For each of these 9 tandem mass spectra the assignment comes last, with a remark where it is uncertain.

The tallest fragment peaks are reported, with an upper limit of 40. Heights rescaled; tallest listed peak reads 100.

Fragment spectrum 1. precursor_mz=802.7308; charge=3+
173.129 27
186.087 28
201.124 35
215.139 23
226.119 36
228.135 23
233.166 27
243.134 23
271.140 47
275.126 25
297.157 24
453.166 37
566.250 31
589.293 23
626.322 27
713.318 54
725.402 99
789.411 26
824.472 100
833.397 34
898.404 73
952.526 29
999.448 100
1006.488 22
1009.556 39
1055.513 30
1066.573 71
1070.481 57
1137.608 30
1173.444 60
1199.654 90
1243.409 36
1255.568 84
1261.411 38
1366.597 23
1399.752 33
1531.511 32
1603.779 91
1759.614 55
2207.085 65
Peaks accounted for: y8 at 999.448 | y12 at 1255.568 | y7 at 898.404 | y21 at 2207.085 | y9 at 1070.481 | y5 at 713.318 | y3 at 453.166 | internal GAP at 226.119 | y4 at 566.250 | y20^2+ at 1055.513 | internal GGA at 186.087 | y2-H2O at 275.126 | b4 at 297.157 | y13-NH3 at 1366.597
Suggested sequence: AGAPPGLFNVVQGGAATGQFLC[Carbamidomethyl]HH, probability 90%
Monoisotopic mass: 2405.1699 Da

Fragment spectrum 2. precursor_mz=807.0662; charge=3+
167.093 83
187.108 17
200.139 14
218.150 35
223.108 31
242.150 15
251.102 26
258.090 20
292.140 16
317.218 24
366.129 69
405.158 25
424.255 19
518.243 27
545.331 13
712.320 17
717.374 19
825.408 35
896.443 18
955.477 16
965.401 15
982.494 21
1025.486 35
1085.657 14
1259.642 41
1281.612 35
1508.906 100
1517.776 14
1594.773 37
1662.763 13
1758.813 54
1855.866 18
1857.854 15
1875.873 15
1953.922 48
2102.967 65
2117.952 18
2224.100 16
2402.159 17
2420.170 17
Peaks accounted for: a1 at 167.093 | b18 at 2102.967 | y15 at 1594.773 | b8 at 1025.486 | y2 at 218.150 | y12 at 1281.612 | b6 at 825.408 | internal PC[Carbamidomethyl]FI at 518.243 | internal PC[Carbamidomethyl]F at 405.158 | y3 at 317.218 | y9 at 982.494 | internal PC[Carbamidomethyl] at 258.090 | y7 at 717.374 | b7 at 896.443 | b5 at 712.320 | b2 at 292.140 | y2-H2O at 200.139 | y5 at 545.331
Suggested sequence: H[Carbamidomethyl]PC[Carbamidomethyl]FIIAEIGQNHQGDIDVAK, probability 60% or [Carbamidomethyl]-HPC[Carbamidomethyl]FIIAEIGQNHQGDIDVAK, probability 5% or none of these, probability 35%

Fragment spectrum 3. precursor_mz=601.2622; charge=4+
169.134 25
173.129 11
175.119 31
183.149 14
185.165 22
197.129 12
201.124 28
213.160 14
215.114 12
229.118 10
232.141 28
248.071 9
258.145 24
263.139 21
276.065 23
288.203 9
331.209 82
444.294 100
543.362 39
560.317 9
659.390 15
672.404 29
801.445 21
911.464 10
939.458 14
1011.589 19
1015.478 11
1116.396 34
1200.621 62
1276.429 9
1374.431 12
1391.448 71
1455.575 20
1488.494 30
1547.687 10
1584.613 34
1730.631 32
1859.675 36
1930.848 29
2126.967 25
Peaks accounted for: y4 at 444.294 | y3 at 331.209 | b11 at 1391.448 | y5 at 543.362 | b15 at 1859.675 | b14 at 1730.631 | y1 at 175.119 | b12 at 1488.494 | y16 at 1930.848 | y6 at 672.404 | y2 at 232.141 | internal EV-CO at 201.124 | y18 at 2126.967 | internal PV-CO at 169.134 | b2 at 276.065 | internal VI-CO at 185.165 | y7 at 801.445 | y9 at 1011.589 | internal VI at 213.160 | y2-NH3 at 215.114 | internal PV at 197.129 | b11-NH3 at 1374.431 | internal EV at 229.118 | a2 at 248.071 | b10 at 1276.429
Suggested sequence: DC[Carbamidomethyl]PVSSYNEWDPLEEVIVGR with a calcium ion in place of two protons (+37.947 Da) (unlocalised), probability 90%

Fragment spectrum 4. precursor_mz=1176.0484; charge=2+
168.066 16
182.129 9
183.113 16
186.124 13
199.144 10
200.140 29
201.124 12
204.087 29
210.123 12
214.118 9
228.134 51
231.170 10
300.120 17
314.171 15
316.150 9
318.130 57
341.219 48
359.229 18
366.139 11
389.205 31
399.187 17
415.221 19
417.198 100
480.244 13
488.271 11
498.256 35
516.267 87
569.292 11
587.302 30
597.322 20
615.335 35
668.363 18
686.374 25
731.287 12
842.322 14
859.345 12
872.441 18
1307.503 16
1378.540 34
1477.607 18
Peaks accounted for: b4 at 417.198 | b5 at 516.267 | b3 at 318.130 | internal VQ at 228.134 | y3-H2O at 341.219 | b5-H2O at 498.256 | b6 at 615.335 | a4 at 389.205 | internal VQ-CO at 200.140 | b7 at 686.374 | b6-H2O at 597.322 | internal TDVV at 415.221 | y3 at 359.229 | b7-H2O at 668.363 | b9 at 872.441 | b3-H2O at 300.120 | b4-H2O at 399.187 | internal DVV at 314.171 | internal NV-CO at 186.124 | a5 at 488.271 | internal VV at 199.144 | y2 at 231.170 | internal TDV at 316.150 | internal NV at 214.118
Suggested sequence: TTDVVVAGEFDQGSDEENVQVL, probability 90%
Monoisotopic mass: 2350.0812 Da

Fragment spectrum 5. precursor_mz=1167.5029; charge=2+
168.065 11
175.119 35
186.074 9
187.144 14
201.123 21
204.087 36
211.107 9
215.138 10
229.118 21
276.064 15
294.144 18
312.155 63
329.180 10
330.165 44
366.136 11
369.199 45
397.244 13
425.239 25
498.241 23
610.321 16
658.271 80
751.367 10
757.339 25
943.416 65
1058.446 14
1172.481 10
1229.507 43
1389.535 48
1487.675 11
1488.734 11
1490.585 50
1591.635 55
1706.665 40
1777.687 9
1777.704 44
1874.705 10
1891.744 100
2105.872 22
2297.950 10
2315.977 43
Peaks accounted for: y15 at 1891.744 | y4 at 658.271 | y6 at 943.416 | b3-H2O at 312.155 | y12 at 1591.635 | y11 at 1490.585 | y10 at 1389.535 | y2 at 369.199 | b3 at 330.165 | y14 at 1777.704 | y9 at 1229.507 | y13 at 1706.665 | y1 at 175.119 | y5 at 757.339 | b4-H2O at 425.239 | y3 at 498.241 | y17 at 2105.872 | a2 at 201.123 | b2 at 229.118 | b6-H2O at 610.321 | y7 at 1058.446 | internal TI-CO at 187.144 | y8 at 1172.481 | internal TI at 215.138 | internal TIN at 329.180 | y15-NH3 at 1874.705 | b2-H2O at 211.107
Suggested sequence: EVTINADTTC[Carbamidomethyl]GNDWVC[Carbamidomethyl]EH[Carbamidomethyl]R, probability 90%
Monoisotopic mass: 2332.9801 Da

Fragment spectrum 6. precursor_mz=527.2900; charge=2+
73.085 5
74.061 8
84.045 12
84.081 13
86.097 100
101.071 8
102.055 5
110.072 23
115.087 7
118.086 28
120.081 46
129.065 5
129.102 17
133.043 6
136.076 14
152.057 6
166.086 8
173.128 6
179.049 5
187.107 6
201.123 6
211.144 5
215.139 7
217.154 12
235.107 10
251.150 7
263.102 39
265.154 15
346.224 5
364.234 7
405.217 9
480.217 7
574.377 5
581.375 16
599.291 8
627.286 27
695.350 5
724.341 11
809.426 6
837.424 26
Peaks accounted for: imm L/I at 86.097 | imm F at 120.081 | y1 at 118.086 | b5 at 627.286 | b7 at 837.424 | imm H at 110.072 | y2 at 217.154 | b6 at 724.341 | a5 at 599.291 | b4 at 480.217 | a7 at 809.426 | internal PL at 211.144
Suggested sequence: LNDHFPLVV, probability 99%
Monoisotopic mass: 1052.5655 Da

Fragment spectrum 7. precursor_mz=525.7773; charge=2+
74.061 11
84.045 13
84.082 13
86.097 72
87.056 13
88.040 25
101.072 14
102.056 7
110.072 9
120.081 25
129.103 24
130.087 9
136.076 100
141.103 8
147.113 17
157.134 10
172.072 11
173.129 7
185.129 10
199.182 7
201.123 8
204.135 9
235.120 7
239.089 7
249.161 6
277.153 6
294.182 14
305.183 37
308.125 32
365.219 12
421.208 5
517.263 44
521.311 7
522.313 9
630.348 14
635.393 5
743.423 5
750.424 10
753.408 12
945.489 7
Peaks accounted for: imm Y at 136.076 | imm L/I at 86.097 | y4 at 517.263 | b3 at 308.125 | y1-H2O at 129.103 | y1 at 147.113 | y5 at 630.348 | imm K-NH3 at 84.082 | imm T at 74.061 | y1-NH3 at 130.087 | internal YL at 277.153 | internal YL-CO at 249.161 | b4 at 421.208
Suggested sequence: SGYLLPD[Carbamidomethyl]TK, probability 30% or none of these, probability 70%

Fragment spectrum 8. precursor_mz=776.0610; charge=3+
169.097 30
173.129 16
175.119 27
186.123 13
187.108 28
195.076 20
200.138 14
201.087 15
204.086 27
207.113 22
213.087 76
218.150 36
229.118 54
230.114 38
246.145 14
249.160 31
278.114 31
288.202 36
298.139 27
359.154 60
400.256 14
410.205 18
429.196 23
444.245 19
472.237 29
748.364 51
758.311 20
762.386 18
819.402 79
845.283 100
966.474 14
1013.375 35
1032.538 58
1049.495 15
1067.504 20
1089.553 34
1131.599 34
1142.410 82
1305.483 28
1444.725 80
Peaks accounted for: b7 at 819.402 | y10 at 1032.538 | b6 at 748.364 | y2 at 218.150 | y11 at 1131.599 | b7^2+ at 410.205 | y2-H2O at 200.138 | b8 at 966.474 | b1 at 186.123
Suggested sequence: [Carbamidomethyl]-KTC[Carbamidomethyl]TTVAFTQVNSEDKGALAK, probability 20% or K[Carbamidomethyl]TC[Carbamidomethyl]TTVAFTQVNSEDKGALAK, probability 15% or none of these, probability 65%

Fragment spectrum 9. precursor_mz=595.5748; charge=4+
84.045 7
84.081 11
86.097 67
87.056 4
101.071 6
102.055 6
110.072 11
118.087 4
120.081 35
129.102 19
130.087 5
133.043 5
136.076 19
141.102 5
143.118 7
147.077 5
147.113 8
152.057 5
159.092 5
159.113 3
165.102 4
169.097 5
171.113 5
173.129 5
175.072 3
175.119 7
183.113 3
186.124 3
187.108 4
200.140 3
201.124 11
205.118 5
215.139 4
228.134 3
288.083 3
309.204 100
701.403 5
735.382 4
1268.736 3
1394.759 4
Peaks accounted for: imm L/I at 86.097 | imm Y at 136.076 | y1-H2O at 129.102 | b2 at 201.124 | imm K-NH3 at 84.081 | imm H at 110.072 | y1 at 147.113 | imm Q-NH3 at 84.045 | imm Q at 101.071 | a2 at 173.129 | y1-NH3 at 130.087 | y12 at 1394.759 | imm N at 87.056 | internal VAG at 228.134 | b2-H2O at 183.113
Suggested sequence: ISVAGVTSGNVGYLAH[Carbamidomethyl]AIHQVTK, probability 20% or ISVAGVTSGNVGYLAHAIH[Carbamidomethyl]QVTK, probability 20% or none of these, probability 60%

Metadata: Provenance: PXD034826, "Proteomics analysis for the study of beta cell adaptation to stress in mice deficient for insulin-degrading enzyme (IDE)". The specimen is from Mus musculus. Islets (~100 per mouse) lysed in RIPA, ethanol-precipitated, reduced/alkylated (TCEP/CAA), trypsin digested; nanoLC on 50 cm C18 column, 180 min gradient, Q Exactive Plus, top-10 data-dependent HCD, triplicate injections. The protease used was trypsin. Peaks come from MaxQuant's processed lists, in which most multiply charged fragments are given as 1+.